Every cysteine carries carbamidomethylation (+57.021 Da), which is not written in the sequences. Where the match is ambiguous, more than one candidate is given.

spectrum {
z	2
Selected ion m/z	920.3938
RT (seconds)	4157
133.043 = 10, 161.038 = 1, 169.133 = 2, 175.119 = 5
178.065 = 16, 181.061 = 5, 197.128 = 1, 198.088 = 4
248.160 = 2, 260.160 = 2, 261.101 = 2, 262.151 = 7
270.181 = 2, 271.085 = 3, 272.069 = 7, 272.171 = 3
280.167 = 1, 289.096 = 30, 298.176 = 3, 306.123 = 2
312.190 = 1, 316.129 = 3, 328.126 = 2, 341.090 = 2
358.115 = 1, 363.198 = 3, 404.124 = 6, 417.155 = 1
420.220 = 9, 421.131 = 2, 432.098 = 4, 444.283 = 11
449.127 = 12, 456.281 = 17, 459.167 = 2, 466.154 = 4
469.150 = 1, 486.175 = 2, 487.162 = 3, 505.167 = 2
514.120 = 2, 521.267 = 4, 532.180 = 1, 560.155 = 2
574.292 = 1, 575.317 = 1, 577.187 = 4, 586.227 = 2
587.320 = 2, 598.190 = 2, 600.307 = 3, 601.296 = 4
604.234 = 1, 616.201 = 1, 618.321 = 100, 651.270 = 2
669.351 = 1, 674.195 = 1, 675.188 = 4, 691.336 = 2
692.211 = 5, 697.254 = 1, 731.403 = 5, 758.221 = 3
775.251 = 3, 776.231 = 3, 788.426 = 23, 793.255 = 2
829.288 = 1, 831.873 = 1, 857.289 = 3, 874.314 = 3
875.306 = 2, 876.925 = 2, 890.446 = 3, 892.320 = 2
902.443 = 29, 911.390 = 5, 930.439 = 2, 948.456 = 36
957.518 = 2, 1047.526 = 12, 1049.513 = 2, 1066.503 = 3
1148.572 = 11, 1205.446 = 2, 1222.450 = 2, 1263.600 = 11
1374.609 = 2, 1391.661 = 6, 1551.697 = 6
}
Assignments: 133.043 -> a1, 175.119 -> y1, 261.101 -> a2, 262.151 -> y2, 271.085 -> b2-H2O, 272.069 -> b2-NH3, 289.096 -> b2, 312.190 -> internal LPT, 363.198 -> y3, 404.124 -> internal CQD, 417.155 -> internal QCQ, 420.220 -> y4, 421.131 -> a3, 432.098 -> b3-NH3, 449.127 -> b3, 505.167 -> internal CQDT, 521.267 -> y5, 532.180 -> internal QCQD, 560.155 -> b4-NH3, 577.187 -> b4, 600.307 -> y6-H2O, 601.296 -> y6-NH3, 618.321 -> y6, 674.195 -> b5-H2O, 675.188 -> b5-NH3, 692.211 -> b5, 731.403 -> y7, 775.251 -> b6-H2O, 776.231 -> b6-NH3, 788.426 -> y8, 793.255 -> b6, 874.314 -> b7-H2O, 875.306 -> b7-NH3, 911.390 -> parent-H2O²⁺, 930.439 -> y9-H2O, 948.456 -> y9, 1047.526 -> y10, 1148.572 -> y11, 1205.446 -> b10-NH3, 1263.600 -> y12, 1391.661 -> y13, 1551.697 -> y14
Proposed peptide: CQCQDTVCGLPTGTSR 99%
Modifications: only the fixed ones
Elemental formula: C70H118N24O28S3
Precursor error: +1.1 ppm
Intensity explained: 69%
Bonds covered: 14 of 15
Organism: Homo sapiens

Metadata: Species: Homo sapiens. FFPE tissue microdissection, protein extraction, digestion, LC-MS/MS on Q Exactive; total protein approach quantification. Experimental condition: material: colorectal tissue, microdissected cells (FFPE); clinical group: adenoma. Fragmentation mode: HCD.